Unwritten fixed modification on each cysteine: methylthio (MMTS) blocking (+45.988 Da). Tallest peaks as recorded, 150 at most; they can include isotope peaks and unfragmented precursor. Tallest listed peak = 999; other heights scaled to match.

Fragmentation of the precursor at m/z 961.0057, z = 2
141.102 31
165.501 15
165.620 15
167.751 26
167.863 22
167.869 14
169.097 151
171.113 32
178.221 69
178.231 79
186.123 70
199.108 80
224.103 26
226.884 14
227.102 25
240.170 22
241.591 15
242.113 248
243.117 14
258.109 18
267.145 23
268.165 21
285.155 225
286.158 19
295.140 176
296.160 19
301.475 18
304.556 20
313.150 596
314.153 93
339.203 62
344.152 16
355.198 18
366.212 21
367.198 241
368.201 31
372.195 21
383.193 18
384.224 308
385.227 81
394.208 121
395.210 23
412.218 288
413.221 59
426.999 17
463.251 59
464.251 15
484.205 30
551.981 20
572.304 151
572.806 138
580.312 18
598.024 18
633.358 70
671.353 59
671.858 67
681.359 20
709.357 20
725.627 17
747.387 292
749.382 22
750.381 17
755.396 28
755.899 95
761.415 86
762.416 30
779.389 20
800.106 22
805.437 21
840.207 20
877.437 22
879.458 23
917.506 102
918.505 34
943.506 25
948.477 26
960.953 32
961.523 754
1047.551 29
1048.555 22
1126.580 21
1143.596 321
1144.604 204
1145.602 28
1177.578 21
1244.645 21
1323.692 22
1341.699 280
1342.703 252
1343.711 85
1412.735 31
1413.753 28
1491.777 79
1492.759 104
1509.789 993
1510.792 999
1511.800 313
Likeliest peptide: SGPAVPAPTPEGVQAVNTTK 0.99
Elemental formula: C83H137N23O29
Calculated mass: 1919.9953 Da
Explained intensity: 78%
Cleavages seen: 11 of 19
Peak identities: 1510.792: y15+i; 1509.789: y15; 313.150: b4; 1143.596: y11; 1511.800: y15+2i; 384.224: a5; 412.218: b5; 1341.699: y13; 1342.703: y13+i; 242.113: b3; 367.198: int. PAPT; 285.155: a4; 1144.604: y11+i; 295.140: b4-H2O; 169.097: int. PA; 572.304: y11²⁺; 572.806: y11²⁺+i; 394.208: b5-H2O; 1492.759: y15-NH3; 917.506: y9; 314.153: b4+i; 761.415: y7; 1343.711: y13+2i; 385.227: a5+i; 199.108: int. PT; 1491.777: y15-H2O; 633.358: y6; 671.858: y13²⁺+i; 339.203: int. AVPA; 671.353: y13²⁺; 463.251: y4; 413.221: b5+i; 918.505: y9+i; 171.113: int. AV; 141.102: int. PA-CO; 1412.735: y14; 368.201: int. PAPT+i; 762.416: y7+i; 1145.602: y11+2i; 755.396: y15²⁺; 224.103: b3-H2O; 227.102: int. PE; 395.210: b5-H2O+i; 1323.692: y13-H2O; 268.165: int. PAV; 1126.580: y11-NH3; 1244.645: y12; 286.158: a4+i; 296.160: int. PTP; 383.193: int. PEGV; 580.312: b7; 464.251: int. PAPTP; 243.117: b3+i

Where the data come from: Biological source: Mus musculus. The sample: strain: TSGFP trophoblast stem cell line; material: trophoblast stem cells; genotype: Tbl1x-3xFlag overexpression; treatment: PD0325901; dose: 3 µM; extract: anti-FLAG co-immunoprecipitation of nuclear extract, on-bead digest; method: Orbitrap Fusion Lumos. Peptides were generated by digestion with trypsin. Fragmentation type: HCD.